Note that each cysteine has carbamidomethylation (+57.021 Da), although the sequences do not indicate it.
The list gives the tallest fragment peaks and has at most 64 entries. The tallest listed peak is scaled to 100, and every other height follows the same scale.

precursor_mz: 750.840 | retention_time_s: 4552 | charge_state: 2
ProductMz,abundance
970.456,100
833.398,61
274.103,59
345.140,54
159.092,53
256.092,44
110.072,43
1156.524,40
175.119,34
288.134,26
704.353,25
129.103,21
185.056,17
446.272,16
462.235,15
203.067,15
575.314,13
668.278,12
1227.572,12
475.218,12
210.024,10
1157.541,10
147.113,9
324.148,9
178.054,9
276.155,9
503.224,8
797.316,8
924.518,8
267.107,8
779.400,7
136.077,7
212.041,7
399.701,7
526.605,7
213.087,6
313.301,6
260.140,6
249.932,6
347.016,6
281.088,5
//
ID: DSAAWHEEESALR (0.99)
Bond coverage: 9 of 12
Organism: Leishmania tarentolae
Neutral mass: 1499.665 Da
Marked peaks:
imm H 110.072
imm W 159.092
y1 175.119
b2-H2O 185.056
b2 203.067
b3-H2O 256.092
internal HE 267.107
b3 274.103
internal WH 324.148
b4 345.140
y4 446.272
y5 575.314
b6 668.278
y6 704.353
b7 797.316
y7 833.398
y8 970.456
y10 1227.572

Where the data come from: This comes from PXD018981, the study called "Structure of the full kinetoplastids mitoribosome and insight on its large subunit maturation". Species in the dataset: Leishmania tarentolae and Trypanosoma cruzi cruzi. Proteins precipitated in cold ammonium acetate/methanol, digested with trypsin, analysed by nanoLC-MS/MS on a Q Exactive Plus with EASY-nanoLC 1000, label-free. The protein sample was treated with trypsin for digestion. Note that fragmentation was by HCD.